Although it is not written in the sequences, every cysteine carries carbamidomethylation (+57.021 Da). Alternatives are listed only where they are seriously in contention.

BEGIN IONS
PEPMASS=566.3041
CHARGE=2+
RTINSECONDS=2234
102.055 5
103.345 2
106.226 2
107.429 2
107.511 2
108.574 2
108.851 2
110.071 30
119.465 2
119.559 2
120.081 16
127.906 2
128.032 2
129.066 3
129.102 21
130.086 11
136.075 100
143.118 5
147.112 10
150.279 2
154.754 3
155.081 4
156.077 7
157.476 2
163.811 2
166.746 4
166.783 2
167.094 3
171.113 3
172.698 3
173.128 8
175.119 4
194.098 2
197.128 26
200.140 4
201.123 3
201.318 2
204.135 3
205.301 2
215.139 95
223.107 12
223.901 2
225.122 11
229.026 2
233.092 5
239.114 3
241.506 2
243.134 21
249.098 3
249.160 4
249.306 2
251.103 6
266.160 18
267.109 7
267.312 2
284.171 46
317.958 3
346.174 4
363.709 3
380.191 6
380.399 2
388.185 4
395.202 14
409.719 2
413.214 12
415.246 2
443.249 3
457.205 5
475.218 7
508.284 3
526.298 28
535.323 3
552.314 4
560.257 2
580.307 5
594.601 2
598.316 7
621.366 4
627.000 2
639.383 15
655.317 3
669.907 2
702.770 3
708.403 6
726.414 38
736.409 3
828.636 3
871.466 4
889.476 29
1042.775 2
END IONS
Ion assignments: 102.055 a1; 110.071 imm. H; 129.102 y1-18; 130.086 y1-17; 136.075 imm. Y; 147.112 y1; 173.128 internal SI-28; 201.123 internal SI; 215.139 a2; 223.107 internal YS-28; 225.122 b2-18; 233.092 internal YS-18; 239.114 internal Q[Deamidated]H-28; 243.134 b2; 251.103 internal YS; 266.160 y2-18; 267.109 internal Q[Deamidated]H; 284.171 y2; 363.709 y6(2+); 380.191 internal LQ[Deamidated]H; 388.185 b3-18; 395.202 y3-18; 413.214 y3; 443.249 internal SILQ[Deamidated]; 475.218 b4-18; 508.284 y4-18; 526.298 y4; 639.383 y5; 708.403 y6-18; 726.414 y6; 871.466 y7-18; 889.476 y7
Putative peptide: ELYSILQ[Deamidated]HK
P(correct): 99%
PTMs: deamidation on Q7
Molecular formula: C52H82N12O16
Calculated monoisotopic mass: 1130.5972 Da
Mass error: -3.1 ppm
Intensity explained: 74%
Bonds covered: 7 of 8
Protein: Glycerol-3-phosphate dehydrogenase [NAD(+)], cytoplasmic (GPD1, P21695)
Location: 305-313
Protein's organism: Homo sapiens
Measured neutral mass: 1130.594 Da

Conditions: Species: Homo sapiens. Proteolysis: trypsin. For these spectra the fragmentation method was HCD.